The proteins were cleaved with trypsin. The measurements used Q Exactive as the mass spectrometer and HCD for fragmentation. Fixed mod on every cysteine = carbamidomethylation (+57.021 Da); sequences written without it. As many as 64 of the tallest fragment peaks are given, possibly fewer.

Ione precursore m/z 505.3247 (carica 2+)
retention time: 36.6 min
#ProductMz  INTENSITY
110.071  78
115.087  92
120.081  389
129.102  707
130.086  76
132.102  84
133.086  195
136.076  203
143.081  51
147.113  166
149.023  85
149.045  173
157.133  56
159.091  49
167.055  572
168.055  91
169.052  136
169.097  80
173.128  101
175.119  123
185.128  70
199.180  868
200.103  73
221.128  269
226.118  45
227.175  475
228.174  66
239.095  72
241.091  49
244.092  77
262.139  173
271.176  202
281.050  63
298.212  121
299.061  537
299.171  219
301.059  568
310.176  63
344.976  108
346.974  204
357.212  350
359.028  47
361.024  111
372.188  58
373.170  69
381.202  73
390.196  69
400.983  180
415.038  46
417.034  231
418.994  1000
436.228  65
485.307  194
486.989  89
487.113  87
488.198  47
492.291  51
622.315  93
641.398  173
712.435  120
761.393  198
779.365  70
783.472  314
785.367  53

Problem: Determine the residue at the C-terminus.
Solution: L/I (leucine or isoleucine).

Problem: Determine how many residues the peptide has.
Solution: The peptide is 11 residues long.

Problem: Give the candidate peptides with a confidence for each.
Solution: LLAAGVKPAGL
Probability: 98%

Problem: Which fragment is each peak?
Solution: y1+ = 132.102, a2+ = 199.180, AAG internal = 200.103, PAG internal = 226.118, b2+ = 227.175, b3+ = 298.212, AAGV internal = 299.171, y4+ = 357.212, y5+ = 485.307, y7+ = 641.398, y8+ = 712.435, y9+ = 783.472

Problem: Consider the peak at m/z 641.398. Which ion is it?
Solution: At m/z 641.398 the ion is y7+, which denotes the last 7 residues (GVKPAGL), charge 1+.

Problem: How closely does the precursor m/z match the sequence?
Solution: The error is +1.7 ppm relative to the theoretical m/z of 505.3239.

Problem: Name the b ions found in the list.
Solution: b2 and b3.